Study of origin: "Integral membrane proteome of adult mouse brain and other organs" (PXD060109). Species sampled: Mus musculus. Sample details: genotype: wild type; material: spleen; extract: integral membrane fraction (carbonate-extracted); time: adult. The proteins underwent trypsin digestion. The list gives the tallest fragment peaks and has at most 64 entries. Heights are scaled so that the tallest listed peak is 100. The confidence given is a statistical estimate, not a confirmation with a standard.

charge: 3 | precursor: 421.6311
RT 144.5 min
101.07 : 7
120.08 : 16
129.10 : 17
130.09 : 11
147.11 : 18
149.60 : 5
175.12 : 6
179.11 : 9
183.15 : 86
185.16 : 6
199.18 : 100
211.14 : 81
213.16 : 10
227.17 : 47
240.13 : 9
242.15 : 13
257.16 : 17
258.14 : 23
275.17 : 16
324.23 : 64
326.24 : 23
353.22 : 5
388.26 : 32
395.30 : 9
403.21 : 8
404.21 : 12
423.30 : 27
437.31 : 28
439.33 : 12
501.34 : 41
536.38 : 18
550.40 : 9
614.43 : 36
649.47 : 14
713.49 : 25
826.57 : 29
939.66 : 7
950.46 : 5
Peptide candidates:
- LIPIIVLLLQK: very high
Modifications: none
Calculated mass: 1261.8737 Da
Precursor error: -1.8 ppm
Share of listed intensity explained: 91%
Bond coverage: 9 of 10
Protein: Unconventional myosin-Ig (Myo1g, Q5SUA5)
Observed mass: 1261.871 Da
Residues the ladder does not order: none
Fragment matches:
101.07 : 7 <Imm-Q>
120.08 : 16 <?>
129.10 : 17 <y(1)-H2O>
130.09 : 11 <y(1)-NH3>
147.11 : 18 <y(1)>
149.60 : 5 <?>
175.12 : 6 <?>
179.11 : 9 <?>
183.15 : 86 <internal-IP-CO>
185.16 : 6 <internal-IV-CO>
199.18 : 100 <a(2)>
211.14 : 81 <internal-IP>
213.16 : 10 <internal-IV>
227.17 : 47 <b(2)>
240.13 : 9 <?>
242.15 : 13 <internal-LQ>
257.16 : 17 <y(2)-H2O>
258.14 : 23 <y(2)-NH3>
275.17 : 16 <y(2)>
324.23 : 64 <b(3)>
326.24 : 23 <internal-IIV>
353.22 : 5 <?>
388.26 : 32 <y(3)>
395.30 : 9 <?>
403.21 : 8 <?>
404.21 : 12 <?>
423.30 : 27 <internal-PIIV>
437.31 : 28 <b(4)>
439.33 : 12 <internal-IIVL>
501.34 : 41 <y(4)>
536.38 : 18 <internal-PIIVL>
550.40 : 9 <b(5)>
614.43 : 36 <y(5)>
649.47 : 14 <b(6)>
713.49 : 25 <y(6)>
826.57 : 29 <y(7)>
939.66 : 7 <y(8)>
950.46 : 5 <?>